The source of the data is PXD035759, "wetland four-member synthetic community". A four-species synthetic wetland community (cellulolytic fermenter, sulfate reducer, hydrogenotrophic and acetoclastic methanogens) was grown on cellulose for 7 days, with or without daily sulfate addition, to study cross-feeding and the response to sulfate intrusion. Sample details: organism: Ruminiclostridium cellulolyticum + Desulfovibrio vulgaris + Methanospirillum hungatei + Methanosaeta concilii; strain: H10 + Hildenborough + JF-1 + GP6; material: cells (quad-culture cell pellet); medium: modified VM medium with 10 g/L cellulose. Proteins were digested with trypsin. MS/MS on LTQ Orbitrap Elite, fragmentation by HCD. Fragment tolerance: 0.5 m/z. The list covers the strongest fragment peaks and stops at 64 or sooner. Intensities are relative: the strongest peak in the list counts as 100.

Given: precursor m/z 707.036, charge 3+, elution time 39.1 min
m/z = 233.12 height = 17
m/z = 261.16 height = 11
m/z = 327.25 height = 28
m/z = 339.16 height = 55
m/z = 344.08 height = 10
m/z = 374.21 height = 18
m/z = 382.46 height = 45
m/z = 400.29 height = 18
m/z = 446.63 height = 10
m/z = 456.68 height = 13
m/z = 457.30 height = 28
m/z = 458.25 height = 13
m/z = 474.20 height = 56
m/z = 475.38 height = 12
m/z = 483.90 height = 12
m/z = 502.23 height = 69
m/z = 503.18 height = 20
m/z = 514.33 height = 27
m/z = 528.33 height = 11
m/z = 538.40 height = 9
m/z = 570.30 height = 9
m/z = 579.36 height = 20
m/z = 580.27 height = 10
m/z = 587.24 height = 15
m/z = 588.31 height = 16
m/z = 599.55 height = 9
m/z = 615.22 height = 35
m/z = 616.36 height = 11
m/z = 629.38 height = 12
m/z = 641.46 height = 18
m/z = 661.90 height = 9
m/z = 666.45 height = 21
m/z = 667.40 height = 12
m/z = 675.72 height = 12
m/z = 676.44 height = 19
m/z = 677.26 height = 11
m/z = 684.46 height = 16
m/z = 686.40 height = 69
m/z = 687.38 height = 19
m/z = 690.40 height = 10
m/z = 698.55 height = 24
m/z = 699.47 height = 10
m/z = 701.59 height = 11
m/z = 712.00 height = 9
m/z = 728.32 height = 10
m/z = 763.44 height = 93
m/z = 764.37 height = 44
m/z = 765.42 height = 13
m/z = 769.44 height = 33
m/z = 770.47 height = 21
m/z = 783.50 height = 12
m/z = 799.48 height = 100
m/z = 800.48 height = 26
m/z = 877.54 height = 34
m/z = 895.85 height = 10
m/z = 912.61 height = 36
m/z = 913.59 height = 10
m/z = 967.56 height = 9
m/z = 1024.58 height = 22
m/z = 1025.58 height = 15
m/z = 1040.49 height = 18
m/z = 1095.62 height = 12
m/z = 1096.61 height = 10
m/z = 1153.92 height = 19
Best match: DKGQVLGAPTQFNPSGIAYR
Confidence in the match: 0.99
Lower-ranked matches: n/a
Intensity explained: 38%
Bonds covered: 11 of 19
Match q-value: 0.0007
Source protein: Extracellular solute-binding protein family 1 (Ccel_2112, B8I424)
Specificity: one end was not made by the enzyme
Order not shown by the fragments: D1-V5, P9-T10, I17-R20
Fragment ions: 382.46 is y7^2, 528.33 is b5, 579.36 is y5, 580.27 is y5 isotope, 641.46 is b6, 666.45 is y6, 698.55 is b7, 699.47 is b7 isotope, 763.44 is y7, 764.37 is y7 isotope, 769.44 is b8, 770.47 is b8 isotope, 799.48 is b16^2, 877.54 is y8, 967.56 is b10, 1024.58 is y9, 1025.58 is y9 isotope, 1095.62 is b11, 1096.61 is b11 isotope